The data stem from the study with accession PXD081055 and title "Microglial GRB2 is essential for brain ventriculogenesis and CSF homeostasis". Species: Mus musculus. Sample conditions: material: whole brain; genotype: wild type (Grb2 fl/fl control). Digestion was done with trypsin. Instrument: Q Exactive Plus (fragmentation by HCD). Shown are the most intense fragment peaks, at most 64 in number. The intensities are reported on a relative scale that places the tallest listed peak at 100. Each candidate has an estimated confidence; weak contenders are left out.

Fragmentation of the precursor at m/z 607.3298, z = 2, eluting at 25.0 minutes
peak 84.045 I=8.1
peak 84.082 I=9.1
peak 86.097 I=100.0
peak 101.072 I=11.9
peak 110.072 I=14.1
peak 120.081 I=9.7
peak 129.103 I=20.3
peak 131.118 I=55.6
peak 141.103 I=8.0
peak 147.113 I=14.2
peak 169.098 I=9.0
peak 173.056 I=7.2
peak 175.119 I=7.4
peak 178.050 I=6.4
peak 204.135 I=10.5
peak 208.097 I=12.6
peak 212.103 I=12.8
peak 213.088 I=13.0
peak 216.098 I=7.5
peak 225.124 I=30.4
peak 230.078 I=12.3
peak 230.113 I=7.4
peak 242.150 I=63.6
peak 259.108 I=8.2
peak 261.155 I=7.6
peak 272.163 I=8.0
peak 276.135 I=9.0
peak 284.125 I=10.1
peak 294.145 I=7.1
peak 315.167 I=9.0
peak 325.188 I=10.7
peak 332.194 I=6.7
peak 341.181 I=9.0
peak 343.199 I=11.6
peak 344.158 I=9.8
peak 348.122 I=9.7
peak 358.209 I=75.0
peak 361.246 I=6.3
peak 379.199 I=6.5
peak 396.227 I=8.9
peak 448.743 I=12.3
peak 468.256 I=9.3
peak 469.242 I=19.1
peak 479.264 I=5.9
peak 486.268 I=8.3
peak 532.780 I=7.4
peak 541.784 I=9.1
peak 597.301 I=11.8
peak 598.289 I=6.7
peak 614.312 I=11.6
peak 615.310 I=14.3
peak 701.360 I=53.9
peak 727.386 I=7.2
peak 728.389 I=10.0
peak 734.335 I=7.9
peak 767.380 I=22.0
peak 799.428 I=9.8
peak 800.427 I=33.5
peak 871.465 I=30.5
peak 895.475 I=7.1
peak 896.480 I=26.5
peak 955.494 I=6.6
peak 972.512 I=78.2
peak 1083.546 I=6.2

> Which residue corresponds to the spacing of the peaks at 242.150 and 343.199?
Peak-to-peak difference 101.049; matches threonine (T), residue mass 101.048.

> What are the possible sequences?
{"LQTAVSQQPNK": "99%"}

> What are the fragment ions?
y1+ = 147.113, y2+ = 261.155, y3+ = 358.209, y4+ = 486.268, y6+ = 701.360, y7+ = 800.427, y8+ = 871.465, y9+ = 972.512, b2+ = 242.150, b3+ = 343.199, b7+ = 728.389, y1-H2O+ = 129.103, y3-NH3+ = 341.181, y4-H2O+ = 468.256, y4-NH3+ = 469.242, y5-NH3+ = 597.301, y9-NH3+ = 955.494, y10-NH3+ = 1083.546, y10-H2O++ = 541.784, b2-NH3+ = 225.124, b3-H2O+ = 325.188, b4-H2O+ = 396.227, internal PN = 212.103, internal SQ = 216.098, internal QT = 230.113, internal TAV = 272.163, internal VSQ = 315.167, internal SQQ = 344.158, imm. Q-NH3 = 84.045, imm. K-NH3 = 84.082, imm. L/I = 86.097, imm. Q = 101.072

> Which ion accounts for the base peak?
Peak m/z 86.097 -> imm. L/I: the immonium ion of leucine or isoleucine.

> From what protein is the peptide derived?
Kinectin (Ktn1, Q61595), residues 720 to 730.

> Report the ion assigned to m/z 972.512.
You are looking at y9+ at m/z 972.512, which corresponds to the last 9 residues (TAVSQQPNK), charge 1+.